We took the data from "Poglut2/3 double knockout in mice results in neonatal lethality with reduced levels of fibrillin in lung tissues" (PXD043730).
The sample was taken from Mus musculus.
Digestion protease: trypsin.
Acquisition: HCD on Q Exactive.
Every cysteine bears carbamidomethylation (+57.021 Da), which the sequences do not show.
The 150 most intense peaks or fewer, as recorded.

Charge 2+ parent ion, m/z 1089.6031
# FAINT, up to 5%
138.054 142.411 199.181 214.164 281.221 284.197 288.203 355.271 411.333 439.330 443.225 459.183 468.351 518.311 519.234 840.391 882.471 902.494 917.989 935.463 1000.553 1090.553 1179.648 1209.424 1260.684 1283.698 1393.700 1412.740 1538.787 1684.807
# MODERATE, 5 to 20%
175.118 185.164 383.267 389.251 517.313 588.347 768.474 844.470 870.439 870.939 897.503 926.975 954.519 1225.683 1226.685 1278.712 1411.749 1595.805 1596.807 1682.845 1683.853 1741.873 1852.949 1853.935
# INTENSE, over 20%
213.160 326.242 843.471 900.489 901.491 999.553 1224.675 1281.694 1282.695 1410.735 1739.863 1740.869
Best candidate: LVILGSGQEGPQVGPSAAQTLR
Confidence in the match: confident, 99%
Molecular formula: C94H160N28O31
Mass error: +5.1 ppm
Cleavages seen: 17 of 21
Protein match: A disintegrin and metalloproteinase with thrombospondin motifs 4 (Adamts4, Q8BNJ2)
Taxon: Mus musculus
Measured neutral mass: 2177.192 Da
Order not shown by the fragments: L1-V2, P11-Q12, P15-A17
Assigned peaks:
  900.489 y_9
  1281.694 y_13
  901.491 y_9 M+1
  1739.863 y_18
  1282.695 y_13 M+1
  213.160 b_2
  1224.675 y_12
  326.242 b_3
  1740.869 y_18 M+1
  843.471 y_8
  1410.735 y_14
  999.553 y_10
  1225.683 y_12 M+1
  1411.749 y_14 M+1
  1596.807 y_16 M+1
  1682.845 y_17
  175.118 y_1
  1683.853 y_17 M+1
  1741.873 y_18 M+2
  1852.949 y_19
  185.164 a_2
  897.503 b_9
  383.267 internal-VILG
  389.251 y_3
  1595.805 y_16
  588.347 y_5
  926.975 y_19++
  517.313 y_4
  1278.712 b_13
  954.519 b_10
  844.470 y_8 M+1
  870.939 y_18++ M+1
  1226.685 y_12 M+2
  768.474 b_8
  870.439 y_18++
  1283.698 y_13 M+2
  902.494 y_9 M+2
  439.330 b_4
  1538.787 y_15
  288.203 y_2
  1179.648 b_12
  1260.684 b_13-H2O
  1000.553 y_10 M+1
  882.471 y_9-H2O
  917.989 y_19-H2O++
  1393.700 y_14-NH3
  284.197 internal-ILG
  411.333 a_4
  214.164 b_2 M+1